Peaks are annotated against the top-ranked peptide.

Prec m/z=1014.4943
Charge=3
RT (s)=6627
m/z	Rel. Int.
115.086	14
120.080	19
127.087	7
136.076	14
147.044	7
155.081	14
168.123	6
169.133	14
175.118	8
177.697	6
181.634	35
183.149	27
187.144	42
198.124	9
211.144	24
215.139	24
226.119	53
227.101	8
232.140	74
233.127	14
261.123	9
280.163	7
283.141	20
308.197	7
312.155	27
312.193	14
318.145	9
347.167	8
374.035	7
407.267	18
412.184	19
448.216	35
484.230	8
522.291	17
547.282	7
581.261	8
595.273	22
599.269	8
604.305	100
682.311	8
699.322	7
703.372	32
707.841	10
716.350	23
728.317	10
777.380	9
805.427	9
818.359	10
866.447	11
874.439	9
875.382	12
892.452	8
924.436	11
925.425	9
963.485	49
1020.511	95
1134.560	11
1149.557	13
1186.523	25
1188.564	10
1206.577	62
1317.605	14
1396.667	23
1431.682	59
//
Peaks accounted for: 175.12 is y1 +R; 232.14 is y2 +G; 347.17 is y3 +D; 448.22 is y4 +T; 547.28 is y5 +V; 604.31 is y6 +G; 703.37 is y7 +V; 866.45 is y8 +Y; 963.49 is y9 +P; 1020.51 is y10 +G; 1149.56 is y11 +E; 1206.58 is y12 +G; 1431.68 is y14 +PQ; 716.35 is y14 2+; 215.14 is b2 +TI; 312.19 is b3 +P; 1188.56 is y12-H2O; 595.27 is y12-NH3 2+; 1317.61 is y13-NH3; 707.84 is y14-NH3 2+; 407.27 is b4-H2O; 187.14 is a2; 127.09 is int. GP-CO; 155.08 is int. GP; 183.15 is int. IP-CO; 198.12 is int. PQ-CO; 211.14 is int. IP; 226.12 is int. PQ; 227.10 is int. PE; 233.13 is int. PY-CO; 261.12 is int. PY; 283.14 is int. PQG; 308.20 is int. PLP; 312.16 is int. PVD; 318.15 is int. GPY; 412.18 is int. PQGE; 522.29 is int. PLPVD; 120.08 is imm(F); 136.08 is imm(Y)
Possible identities:
- TIPLPVDGPESLEFDPQGEGPYVGVTDGR (99%)
Chemical formula: C135H205N33O47 | Monoisotopic mass: 3040.4666 Da | Precursor error: -1.8 ppm | Share of listed intensity explained: 79% | Bonds covered: 15 of 28 | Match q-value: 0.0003 | Order taken from the database: T1-I2, L4-D15, P16-Q17

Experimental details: Organism(s): Arabidopsis thaliana. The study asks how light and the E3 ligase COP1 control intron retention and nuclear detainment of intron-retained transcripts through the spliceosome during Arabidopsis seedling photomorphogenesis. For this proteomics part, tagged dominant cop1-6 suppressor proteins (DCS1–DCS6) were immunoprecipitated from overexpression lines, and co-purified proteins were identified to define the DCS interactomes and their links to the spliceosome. The sample: genotype: DCS2 overexpression (YFP tag); treatment: immunoprecipitation bait DCS2 (YFP tag). enzyme=trypsin. Instrument: Orbitrap Fusion, HCD.